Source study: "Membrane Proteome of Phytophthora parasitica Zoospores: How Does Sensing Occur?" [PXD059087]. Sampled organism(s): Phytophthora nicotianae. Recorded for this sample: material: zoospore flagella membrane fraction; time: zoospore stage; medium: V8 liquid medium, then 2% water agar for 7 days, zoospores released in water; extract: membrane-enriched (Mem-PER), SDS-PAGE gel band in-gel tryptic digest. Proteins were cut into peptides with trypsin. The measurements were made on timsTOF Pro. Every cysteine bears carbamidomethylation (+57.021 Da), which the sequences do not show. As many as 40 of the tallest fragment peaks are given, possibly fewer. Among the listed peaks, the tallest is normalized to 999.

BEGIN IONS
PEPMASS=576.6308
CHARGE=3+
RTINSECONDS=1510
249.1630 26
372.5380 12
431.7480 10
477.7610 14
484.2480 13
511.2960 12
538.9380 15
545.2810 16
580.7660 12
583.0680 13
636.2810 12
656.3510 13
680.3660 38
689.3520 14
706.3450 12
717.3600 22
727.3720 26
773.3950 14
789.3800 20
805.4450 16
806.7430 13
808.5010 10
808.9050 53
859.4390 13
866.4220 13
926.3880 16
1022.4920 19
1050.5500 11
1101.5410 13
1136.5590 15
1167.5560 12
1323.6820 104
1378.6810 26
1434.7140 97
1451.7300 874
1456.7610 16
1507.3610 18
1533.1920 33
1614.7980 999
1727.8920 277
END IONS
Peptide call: IYQRPFGGQ[Deamidated]SLEFGK, probability 95%
Modifications: deamidation on Q9 | Calculated monoisotopic mass: 1726.8679 Da | Intensity explained: 85% | Bond coverage: 8 of 14 | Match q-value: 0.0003 | Measured neutral mass: 1726.871 Da
Labelled peaks: 680.3660 y6, 866.4220 y8 +GQ[Deamidated], 1167.5560 y11 +PFG, 1323.6820 y12 +R, 1451.7300 y13 +Q, 1614.7980 y14 +Y, 538.9380 y14^3, 805.4450 b6, 689.3520 b12^2, 1434.7140 y13-NH3, 717.3600 y13-H2O^2, 249.1630 a2, 1727.8920 precursor